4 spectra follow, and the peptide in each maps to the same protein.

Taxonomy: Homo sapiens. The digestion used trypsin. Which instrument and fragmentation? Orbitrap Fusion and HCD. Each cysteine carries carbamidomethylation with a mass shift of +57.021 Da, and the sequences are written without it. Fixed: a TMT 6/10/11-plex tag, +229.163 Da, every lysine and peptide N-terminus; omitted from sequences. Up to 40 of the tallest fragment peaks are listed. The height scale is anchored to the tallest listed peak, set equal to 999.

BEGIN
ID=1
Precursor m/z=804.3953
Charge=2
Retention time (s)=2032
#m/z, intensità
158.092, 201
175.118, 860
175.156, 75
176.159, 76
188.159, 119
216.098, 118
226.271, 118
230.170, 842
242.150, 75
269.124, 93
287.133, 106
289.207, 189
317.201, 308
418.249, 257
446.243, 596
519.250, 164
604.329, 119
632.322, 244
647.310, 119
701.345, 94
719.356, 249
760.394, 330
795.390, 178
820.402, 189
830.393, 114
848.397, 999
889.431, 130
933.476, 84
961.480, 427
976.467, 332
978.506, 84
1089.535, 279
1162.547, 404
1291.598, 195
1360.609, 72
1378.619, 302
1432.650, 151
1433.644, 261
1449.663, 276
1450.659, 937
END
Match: SEWSELQSQER [very strong, 99%]
Ions assigned: 175.118 y_1, 519.250 y_4, 647.310 y_5, 760.394 y_6, 889.431 y_7, 976.467 y_8, 1162.547 y_9, 1291.598 y_10, 317.201 b_1, 446.243 b_2, 632.322 b_3, 719.356 b_4, 848.397 b_5, 961.480 b_6, 1089.535 b_7, 158.092 y_1-NH3, 287.133 y_2-NH3, 701.345 b_4-H2O, 830.393 b_5-H2O, 289.207 a_1, 418.249 a_2, 604.329 a_3, 820.402 a_5, 795.390 p-H2O 2+, 216.098 internal QS, 242.150 internal LQ, 230.170 tag ion

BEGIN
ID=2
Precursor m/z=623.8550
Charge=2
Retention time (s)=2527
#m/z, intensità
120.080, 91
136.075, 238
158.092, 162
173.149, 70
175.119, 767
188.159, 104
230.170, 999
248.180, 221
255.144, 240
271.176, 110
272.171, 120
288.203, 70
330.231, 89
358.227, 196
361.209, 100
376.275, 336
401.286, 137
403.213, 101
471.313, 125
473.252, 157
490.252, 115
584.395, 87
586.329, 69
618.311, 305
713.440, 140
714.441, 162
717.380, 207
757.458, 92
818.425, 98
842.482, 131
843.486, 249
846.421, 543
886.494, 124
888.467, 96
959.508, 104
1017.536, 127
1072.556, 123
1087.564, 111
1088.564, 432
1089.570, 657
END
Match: MEQVEILR [very strong, 99%]
Ions assigned: 175.119 y_1, 288.203 y_2, 401.286 y_3, 757.458 y_6, 886.494 y_7, 361.209 b_1, 490.252 b_2, 618.311 b_3, 717.380 b_4, 846.421 b_5, 959.508 b_6, 158.092 y_1-NH3, 271.176 y_2-NH3, 818.425 a_5, 230.170 tag ion

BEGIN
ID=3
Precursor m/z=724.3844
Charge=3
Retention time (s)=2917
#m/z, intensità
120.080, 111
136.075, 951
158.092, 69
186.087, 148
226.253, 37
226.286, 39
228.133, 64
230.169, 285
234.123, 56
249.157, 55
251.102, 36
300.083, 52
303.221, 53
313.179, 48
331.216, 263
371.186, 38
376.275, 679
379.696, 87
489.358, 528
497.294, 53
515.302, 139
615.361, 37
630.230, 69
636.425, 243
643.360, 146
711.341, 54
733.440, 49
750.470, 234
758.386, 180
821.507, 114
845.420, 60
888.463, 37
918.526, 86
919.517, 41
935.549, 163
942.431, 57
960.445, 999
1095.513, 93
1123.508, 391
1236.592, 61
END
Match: TPSQDSDYINANFIK [very strong, 99%]
Ions assigned: 376.275 y_1, 489.358 y_2, 636.425 y_3, 750.470 y_4, 821.507 y_5, 935.549 y_6, 331.216 b_1, 515.302 b_3, 643.360 b_4, 758.386 b_5, 845.420 b_6, 960.445 b_7, 1123.508 b_8, 1236.592 b_9, 733.440 y_4-NH3, 918.526 y_6-NH3, 497.294 b_3-H2O, 942.431 b_7-H2O, 303.221 a_1, 615.361 a_4, 1095.513 a_8, 158.092 internal NA-CO, 186.087 internal NA, 228.133 internal IN, 120.080 F immonium, 136.075 Y immonium, 230.169 tag ion

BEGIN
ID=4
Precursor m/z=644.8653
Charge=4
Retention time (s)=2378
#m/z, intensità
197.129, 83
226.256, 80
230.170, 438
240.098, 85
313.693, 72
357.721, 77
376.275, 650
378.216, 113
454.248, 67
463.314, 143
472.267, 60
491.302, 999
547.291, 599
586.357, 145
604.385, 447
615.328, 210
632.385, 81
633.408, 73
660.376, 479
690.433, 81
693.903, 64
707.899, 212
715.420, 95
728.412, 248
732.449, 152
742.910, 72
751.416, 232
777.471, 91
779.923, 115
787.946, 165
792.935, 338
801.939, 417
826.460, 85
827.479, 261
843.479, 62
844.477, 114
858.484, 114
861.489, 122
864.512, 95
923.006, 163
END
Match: STELPGKNESTIEQIDK [very strong, 99%]
Ions assigned: 376.275 y_1, 491.302 y_2, 604.385 y_3, 732.449 y_4, 861.489 y_5, 547.291 b_3, 660.376 b_4, 586.357 b_7 2+, 707.899 b_9 2+, 751.416 b_10 2+, 801.939 b_11 2+, 858.484 b_12 2+, 923.006 b_13 2+, 715.420 y_4-NH3, 357.721 y_4-H2O 2+, 843.479 y_5-H2O, 742.910 b_10-NH3 2+, 792.935 b_11-H2O 2+, 632.385 a_4, 230.170 tag ion

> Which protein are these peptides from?
Tyrosine-protein phosphatase non-receptor type 12 (PTPN12, Q05209).

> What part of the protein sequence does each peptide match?
MEQVEILR (1-8), TPSQDSDYINANFIK (81-95), STELPGKNESTIEQIDK (412-428), SEWSELQSQER (697-707).

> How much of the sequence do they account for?
Coverage by residue: 51 of 780 (7%).